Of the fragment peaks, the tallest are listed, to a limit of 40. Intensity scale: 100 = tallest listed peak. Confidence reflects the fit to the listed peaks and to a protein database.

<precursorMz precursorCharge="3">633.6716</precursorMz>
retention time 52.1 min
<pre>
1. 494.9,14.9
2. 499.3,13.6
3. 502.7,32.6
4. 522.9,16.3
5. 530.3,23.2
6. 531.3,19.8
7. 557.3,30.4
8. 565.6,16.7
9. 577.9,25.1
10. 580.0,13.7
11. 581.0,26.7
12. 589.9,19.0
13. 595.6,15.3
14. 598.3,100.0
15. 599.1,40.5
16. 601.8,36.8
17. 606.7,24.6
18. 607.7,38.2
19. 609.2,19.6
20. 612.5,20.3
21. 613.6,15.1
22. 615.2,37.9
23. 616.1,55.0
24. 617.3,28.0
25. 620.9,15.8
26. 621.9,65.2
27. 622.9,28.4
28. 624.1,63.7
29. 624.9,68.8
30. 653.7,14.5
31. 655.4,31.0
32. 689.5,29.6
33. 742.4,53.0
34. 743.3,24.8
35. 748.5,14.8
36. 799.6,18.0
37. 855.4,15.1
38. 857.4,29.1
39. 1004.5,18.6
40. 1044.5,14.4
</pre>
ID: MGLTDKDIVALSGGHSLGK (confidence 90%)
Modified residues: none
Precursor mass error: -0.1 ppm
Bonds covered: 6 of 18
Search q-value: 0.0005
Precursor neutral mass: 1897.993 Da
Stretches of unproven order: M1-L3, T4-A10, G14-H15, S16-K19
Ion assignments: 522.9 b10^2 | 598.3 y6 | 599.1 y6 isotope | 655.4 y7 | 742.4 y8 | 748.5 b15^2 | 799.6 y16^2 | 855.4 y9 | 857.4 b8-NH3 | 1044.5 b10

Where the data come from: The proteins underwent trypsin digestion. Frag. method: CID. Low-resolution MS/MS; allow 0.5 m/z on fragment masses.